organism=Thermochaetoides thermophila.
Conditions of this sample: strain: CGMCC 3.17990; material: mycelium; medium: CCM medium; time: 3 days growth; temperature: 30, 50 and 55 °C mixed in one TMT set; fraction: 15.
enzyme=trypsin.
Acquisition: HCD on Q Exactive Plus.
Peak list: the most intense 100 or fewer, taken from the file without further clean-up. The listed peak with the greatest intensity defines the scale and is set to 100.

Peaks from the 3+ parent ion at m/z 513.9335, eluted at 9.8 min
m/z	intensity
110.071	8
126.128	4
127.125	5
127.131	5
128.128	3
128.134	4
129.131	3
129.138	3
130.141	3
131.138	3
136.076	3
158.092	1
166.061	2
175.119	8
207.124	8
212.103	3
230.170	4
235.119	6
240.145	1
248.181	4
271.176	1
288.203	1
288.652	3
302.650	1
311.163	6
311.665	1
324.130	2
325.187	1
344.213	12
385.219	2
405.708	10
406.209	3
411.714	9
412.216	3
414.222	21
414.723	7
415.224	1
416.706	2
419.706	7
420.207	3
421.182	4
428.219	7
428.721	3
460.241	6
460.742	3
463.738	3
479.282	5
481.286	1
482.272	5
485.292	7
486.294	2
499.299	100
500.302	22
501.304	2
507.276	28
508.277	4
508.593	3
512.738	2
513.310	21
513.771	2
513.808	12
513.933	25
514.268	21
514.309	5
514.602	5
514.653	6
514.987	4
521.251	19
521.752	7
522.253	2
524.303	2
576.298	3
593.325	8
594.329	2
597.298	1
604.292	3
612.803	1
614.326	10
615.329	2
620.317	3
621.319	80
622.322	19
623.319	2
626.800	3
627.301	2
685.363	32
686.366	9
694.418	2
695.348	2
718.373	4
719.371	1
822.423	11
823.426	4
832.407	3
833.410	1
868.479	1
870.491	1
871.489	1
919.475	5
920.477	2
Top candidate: [TMT6plex]-NYNPHADPNIR
Posterior probability: 99%
PTMs: a TMT 6/10/11-plex tag on the N-terminus | Elemental formula: C64[13C]4H103N20[15N]O20 | Monoisotopic mass: 1538.7793 Da | Mass error: -0.4 ppm | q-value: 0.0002 | Source protein: U1 small nuclear ribonucleoprotein 70 kDa-like protein (CTHT_0025670, G0S615) | Protein positions: 87-97 | Species: Chaetomium thermophilum
Peak identities:
110.07	Imm-H
126.13	reporter
127.13	reporter
127.13	reporter
128.13	reporter
128.13	reporter
129.13	reporter
129.14	reporter
130.14	reporter
131.14	reporter
136.08	Imm-Y
158.09	y1-NH3
175.12	y1
207.12	internal PH-CO
212.10	internal NP
230.17	intact tag
235.12	internal PH
271.18	y2-NH3
288.20	y2
324.13	internal HAD
325.19	internal PNI
344.21	b1
385.22	y3-NH3
411.71	y7++
412.22	y7++ iso1
419.71	b5-NH3++
420.21	b5-NH3++ iso1
421.18	internal PHAD
428.22	b5++
428.72	b5++ iso1
460.24	y8++
460.74	y8++ iso1
463.74	b6++
479.28	a2
481.29	y4-H2O
482.27	y4-NH3
499.30	y4
500.30	y4 iso1
501.30	y4 iso2
507.28	b2
508.28	b2 iso1
513.93	parent+++
514.27	parent+++ iso1
514.60	parent+++ iso2
521.25	b7++
521.75	b7++ iso1
522.25	b7++ iso2
593.33	a3
594.33	a3 iso1
597.30	y5-NH3
604.29	b3-NH3
614.33	y5
615.33	y5 iso1
621.32	b3
622.32	b3 iso1
626.80	b9++
627.30	b9++ iso1
685.36	y6
686.37	y6 iso1
718.37	b4
719.37	b4 iso1
822.42	y7
823.43	y7 iso1
919.48	y8
920.48	y8 iso1